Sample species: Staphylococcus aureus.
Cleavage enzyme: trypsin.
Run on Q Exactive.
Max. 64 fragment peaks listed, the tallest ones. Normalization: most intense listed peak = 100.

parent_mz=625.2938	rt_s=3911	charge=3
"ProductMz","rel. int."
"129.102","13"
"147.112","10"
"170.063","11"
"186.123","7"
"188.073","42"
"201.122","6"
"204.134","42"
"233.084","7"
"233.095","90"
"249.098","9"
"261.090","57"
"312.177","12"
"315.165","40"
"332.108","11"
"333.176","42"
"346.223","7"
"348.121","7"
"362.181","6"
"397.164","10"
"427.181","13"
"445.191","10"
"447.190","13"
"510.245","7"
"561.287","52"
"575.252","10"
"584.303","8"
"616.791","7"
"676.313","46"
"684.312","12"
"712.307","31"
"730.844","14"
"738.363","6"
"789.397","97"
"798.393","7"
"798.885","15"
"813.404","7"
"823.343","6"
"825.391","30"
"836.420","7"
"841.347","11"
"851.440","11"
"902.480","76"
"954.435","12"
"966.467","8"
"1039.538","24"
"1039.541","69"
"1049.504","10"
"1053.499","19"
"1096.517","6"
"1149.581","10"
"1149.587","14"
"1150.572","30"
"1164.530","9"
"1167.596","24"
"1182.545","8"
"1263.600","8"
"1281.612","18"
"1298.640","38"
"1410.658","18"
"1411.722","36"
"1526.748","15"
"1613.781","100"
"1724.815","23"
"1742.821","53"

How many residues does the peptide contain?
Peptide length = 16 residues.

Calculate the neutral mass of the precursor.
Neutral mass = 3 × (m/z − 1.00728) = 1872.860 Da.

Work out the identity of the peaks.
  129.102 y1-18
  147.112 y1
  186.123 y2-18
  204.134 y2
  233.095 a2
  261.090 b2
  315.165 y3-18
  332.108 internal-ESD
  333.176 y3
  348.121 b3
  397.164 internal-MQH
  445.191 internal-ESDL
  447.190 internal-SDLM
  510.245 internal-LMQH
  561.287 y5
  584.303 y10^2+
  676.313 y6
  789.397 y7
  798.393 y14-18^2+
  798.885 y14-17^2+
  902.480 y8
  1039.541 y9
  1149.587 y10-18
  1150.572 y10-17
  1167.596 y10
  1281.612 y11-17
  1298.640 y11
  1411.722 y12
  1526.748 y13
  1613.781 y14
  1724.815 y15-18
  1742.821 y15

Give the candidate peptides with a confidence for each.
MESDLMQHIIDLDEGK 99%

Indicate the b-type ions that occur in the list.
b2 and b3.